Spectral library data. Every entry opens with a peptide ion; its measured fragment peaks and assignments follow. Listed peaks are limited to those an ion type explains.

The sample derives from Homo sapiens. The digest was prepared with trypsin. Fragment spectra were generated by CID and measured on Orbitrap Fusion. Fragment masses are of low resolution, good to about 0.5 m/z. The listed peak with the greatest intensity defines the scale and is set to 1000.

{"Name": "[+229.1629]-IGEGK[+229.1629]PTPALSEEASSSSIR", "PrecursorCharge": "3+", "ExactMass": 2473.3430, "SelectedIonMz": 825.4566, "mz": [472.5, 529.3, 549.5, 571.5, 636.4, 655.6, 707.4, 712.3, 755.7, 811.2, 836.5, 884.7, 920.3, 963.9, 965.6, 973.9, 1052.5, 1053.5, 1066.9, 1085.3, 1141.8, 1150.9, 1333.7, 1334.7, 1531.9, 1532.8], "ab": [635, 306, 304, 782, 237, 687, 373, 770, 314, 618, 280, 608, 382, 229, 242, 686, 554, 259, 1000, 296, 280, 402, 469, 393, 249, 218], "label": ["b5++", "b3", "y5", "b7++", "y6", "b9++", "y7", "b10++", "b11++", "b12-H2O++", "y8", "b13++", "b14++", "b15++", "y9", "y17++", "y10", "y10 M+1", "y19++", "b18-H2O++", "b19-H2O++ or b7", "b19++", "y13", "y13 M+1", "y15", "y15 M+1"]}
Confidence: 99%

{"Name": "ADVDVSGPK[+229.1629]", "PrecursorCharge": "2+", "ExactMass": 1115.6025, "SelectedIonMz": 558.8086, "mz": [286.2, 376.3, 401.2, 402.1, 416.5, 466.0, 472.2, 473.3, 474.4, 482.2, 500.2, 501.3, 530.4, 531.4, 550.0, 569.2, 587.3, 588.3, 599.5, 617.4, 618.4, 626.3, 627.3, 644.3, 645.3, 716.4, 717.4, 831.5], "ab": [26, 28, 133, 23, 22, 94, 110, 530, 140, 58, 577, 163, 508, 178, 113, 62, 266, 81, 27, 1000, 420, 75, 36, 254, 97, 76, 45, 45], "label": ["b3", "y1", "b4", "b4 M+1", "y6++", "y7++", "a5", "y2", "y2 M+1", "b5-H2O", "b5", "b5 M+1", "y3", "y3 M+1", "parent-H2O++", "b6-H2O", "b6", "b6 M+1", "y4-H2O", "y4", "y4 M+1", "b7-H2O", "b7-H2O M+1", "b7", "b7 M+1", "y5", "y5 M+1", "y6"]}
Confidence: 99%

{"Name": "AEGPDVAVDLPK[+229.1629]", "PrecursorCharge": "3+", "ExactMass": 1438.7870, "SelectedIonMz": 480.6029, "mz": [237.2, 293.8, 351.2, 370.3, 376.3, 377.2, 427.5, 436.3, 473.3, 474.3, 569.2, 570.3, 586.4, 620.5, 640.2, 641.2, 701.5, 739.3, 854.4, 855.4, 967.5, 968.5], "ab": [519, 61, 43, 55, 233, 56, 123, 106, 1000, 255, 177, 47, 27, 79, 112, 38, 36, 62, 567, 166, 252, 87], "label": ["y2++", "y3++", "y4++", "b8++", "y1", "y1 M+1", "b9++ or y6-H2O++", "y6++", "y2", "y2 M+1", "b6", "b6 M+1", "y3", "y10++", "b7", "b7 M+1", "y4", "b8", "b9", "b9 M+1", "b10", "b10 M+1"]}
Confidence: 99%